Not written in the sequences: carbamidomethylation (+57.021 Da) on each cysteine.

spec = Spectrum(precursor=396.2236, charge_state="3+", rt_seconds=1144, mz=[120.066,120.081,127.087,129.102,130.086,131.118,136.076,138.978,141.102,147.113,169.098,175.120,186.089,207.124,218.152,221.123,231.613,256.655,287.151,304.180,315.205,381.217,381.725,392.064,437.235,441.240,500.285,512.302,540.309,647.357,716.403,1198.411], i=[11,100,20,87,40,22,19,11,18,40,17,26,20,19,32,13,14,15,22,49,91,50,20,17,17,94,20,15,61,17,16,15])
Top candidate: FRHVFGQPAK
Posterior probability: 0.99
Modifications: none
Calculated mass: 1185.6407 Da
Error: +6.9 ppm
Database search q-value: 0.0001
Protein match: Coronin-1A (Coro1a, O89053)
Organism: Mus musculus
Observed mass: 1185.649 Da
Matched peaks: immonium F = 120.08; y1-H2O = 129.10; y1-NH3 = 130.09; PA-CO internal = 141.10; y1 = 147.11; PA internal = 169.10; GQ internal = 186.09; y2 = 218.15; b3++ = 221.12; b2-NH3 = 287.15; b2 = 304.18; y3 = 315.21; b3 = 441.24; y5 = 500.29; b4 = 540.31; y6 = 647.36

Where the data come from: The sample is from Mus musculus. The protease used was trypsin. Fragmentation | HCD.